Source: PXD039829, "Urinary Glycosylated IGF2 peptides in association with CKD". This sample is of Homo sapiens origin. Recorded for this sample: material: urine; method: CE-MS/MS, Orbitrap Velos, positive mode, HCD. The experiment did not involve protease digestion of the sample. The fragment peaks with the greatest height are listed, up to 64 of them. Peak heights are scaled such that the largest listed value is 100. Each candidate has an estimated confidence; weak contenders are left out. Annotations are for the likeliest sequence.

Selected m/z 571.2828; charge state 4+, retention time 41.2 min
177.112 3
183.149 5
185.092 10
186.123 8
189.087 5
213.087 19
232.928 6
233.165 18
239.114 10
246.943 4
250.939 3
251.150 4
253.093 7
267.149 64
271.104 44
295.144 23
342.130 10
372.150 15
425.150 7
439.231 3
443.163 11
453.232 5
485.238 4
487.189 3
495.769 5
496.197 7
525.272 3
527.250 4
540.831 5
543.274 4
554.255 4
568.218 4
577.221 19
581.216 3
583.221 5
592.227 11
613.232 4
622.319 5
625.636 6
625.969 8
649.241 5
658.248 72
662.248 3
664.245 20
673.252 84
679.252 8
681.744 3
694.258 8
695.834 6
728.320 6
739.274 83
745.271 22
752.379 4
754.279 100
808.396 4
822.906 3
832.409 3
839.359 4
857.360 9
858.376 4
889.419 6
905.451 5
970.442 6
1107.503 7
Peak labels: 253.093 = y2-H2O; 267.149 = a2; 271.104 = y2; 295.144 = b2; 342.130 = internal PDE; 372.150 = y3; 485.238 = y4; 554.255 = y9^2; 625.636 = y16^3; 625.969 = y16^3 13C; 728.320 = y6; 822.906 = y14-H2O^2; 839.359 = y7-H2O; 857.360 = y7; 889.419 = y15^2; 970.442 = y8; 1107.503 = y9
Suggested sequence: FFLPDEGKLQHLENELTHD, 99%
PTMs: none
Elemental formula: C103H152N26O33
Calculated mass: 2281.1015 Da
Error: +0.3 ppm
Intensity explained: 26%
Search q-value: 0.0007
Order not fixed by the main ion series: D5-Q10, N14-E15, H18-D19